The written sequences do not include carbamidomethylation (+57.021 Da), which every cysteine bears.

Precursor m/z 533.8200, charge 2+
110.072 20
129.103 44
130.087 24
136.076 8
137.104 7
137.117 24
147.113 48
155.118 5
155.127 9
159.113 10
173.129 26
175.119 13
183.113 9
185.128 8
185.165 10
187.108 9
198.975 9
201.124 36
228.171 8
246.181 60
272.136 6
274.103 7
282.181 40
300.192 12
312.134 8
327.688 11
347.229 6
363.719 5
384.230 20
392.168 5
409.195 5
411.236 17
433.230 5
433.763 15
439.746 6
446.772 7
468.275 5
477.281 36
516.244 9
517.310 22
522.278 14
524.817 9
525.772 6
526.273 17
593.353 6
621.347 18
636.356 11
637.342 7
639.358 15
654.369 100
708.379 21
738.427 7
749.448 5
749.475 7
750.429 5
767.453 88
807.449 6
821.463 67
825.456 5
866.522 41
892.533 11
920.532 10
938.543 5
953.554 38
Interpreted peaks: 654.37 = y_5 | 767.45 = y_6 | 821.46 = b_7 | 246.18 = y_2 | 147.11 = y_1 | 129.10 = y_1-H2O | 866.52 = y_7 | 282.18 = b_3-H2O | 953.55 = y_8 | 201.12 = b_2 | 477.28 = y_8²⁺ | 173.13 = a_2 | 130.09 = y_1-NH3 | 517.31 = y_4 | 384.23 = y_6²⁺ | 110.07 = imm. H | 411.24 = b_7²⁺ | 433.76 = y_7²⁺ | 522.28 = int(IHRD) | 300.19 = b_3 | 636.36 = y_5-H2O | 327.69 = y_5²⁺ | 892.53 = a_8 | 159.11 = int(SV-CO) | 920.53 = b_8 | 187.11 = int(SV) | 524.82 = precursor-H2O²⁺ | 183.11 = b_2-H2O | 228.17 = y_2-H2O | 637.34 = y_5-NH3 | 272.14 = int(RD) | 750.43 = y_6-NH3 | 749.45 = y_6-H2O | 409.20 = int(HRD) | 468.28 = y_8-H2O²⁺
Interpretation: LSVIHRDVK
Assignment confidence: 0.99
Matched intensity: 77%
Precursor neutral mass: 1065.625 Da

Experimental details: Sample: Homo sapiens. Sample conditions: strain: HEK293; material: cells; extract: total proteome; method: SILAC labelling; fraction: 12. Proteins were subjected to digestion with trypsin. The peptide ions were fragmented by HCD.